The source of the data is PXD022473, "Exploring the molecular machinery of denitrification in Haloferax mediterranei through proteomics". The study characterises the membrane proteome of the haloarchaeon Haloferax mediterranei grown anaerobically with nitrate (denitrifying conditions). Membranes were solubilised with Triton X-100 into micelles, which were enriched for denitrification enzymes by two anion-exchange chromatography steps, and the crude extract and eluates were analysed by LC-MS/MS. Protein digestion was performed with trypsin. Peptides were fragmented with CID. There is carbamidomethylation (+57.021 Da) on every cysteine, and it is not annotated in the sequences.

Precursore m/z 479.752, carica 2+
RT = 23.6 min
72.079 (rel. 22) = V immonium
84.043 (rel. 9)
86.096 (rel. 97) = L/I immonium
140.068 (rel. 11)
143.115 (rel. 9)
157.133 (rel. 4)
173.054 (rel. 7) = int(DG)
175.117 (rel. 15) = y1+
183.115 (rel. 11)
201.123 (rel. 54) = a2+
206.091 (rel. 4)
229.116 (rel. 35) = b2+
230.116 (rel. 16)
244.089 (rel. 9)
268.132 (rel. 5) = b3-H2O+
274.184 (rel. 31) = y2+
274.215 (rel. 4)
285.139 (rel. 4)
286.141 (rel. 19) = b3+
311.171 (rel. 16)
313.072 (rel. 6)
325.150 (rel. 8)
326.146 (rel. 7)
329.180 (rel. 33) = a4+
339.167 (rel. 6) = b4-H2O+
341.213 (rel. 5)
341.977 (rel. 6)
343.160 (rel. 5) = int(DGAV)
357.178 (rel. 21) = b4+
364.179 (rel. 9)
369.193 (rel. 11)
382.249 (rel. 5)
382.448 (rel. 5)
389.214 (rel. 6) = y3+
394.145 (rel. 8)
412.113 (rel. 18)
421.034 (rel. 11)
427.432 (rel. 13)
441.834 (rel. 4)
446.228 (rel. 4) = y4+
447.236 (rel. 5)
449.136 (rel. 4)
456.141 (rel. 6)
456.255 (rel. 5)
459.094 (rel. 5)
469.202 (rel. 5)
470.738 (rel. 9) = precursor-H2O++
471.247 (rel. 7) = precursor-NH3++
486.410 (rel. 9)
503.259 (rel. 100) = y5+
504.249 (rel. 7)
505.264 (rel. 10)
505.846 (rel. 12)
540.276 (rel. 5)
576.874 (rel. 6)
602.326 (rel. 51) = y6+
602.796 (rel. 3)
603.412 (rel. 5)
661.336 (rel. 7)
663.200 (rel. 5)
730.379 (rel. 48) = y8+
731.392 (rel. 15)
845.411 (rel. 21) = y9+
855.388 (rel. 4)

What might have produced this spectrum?
- LDGAVGGDVR	firm, 99%

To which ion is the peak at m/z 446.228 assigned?
The peak at m/z 446.228 is assigned to y4+, which represents the last 4 residues (GDVR), charge 1+.

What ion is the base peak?
m/z 503.259 is assigned as y5+, that is, the last 5 residues (GGDVR), charge 1+.

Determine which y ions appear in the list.
y1, y2, y3, y4, y5, y6, y8 and y9.

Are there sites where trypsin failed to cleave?
No site was missed.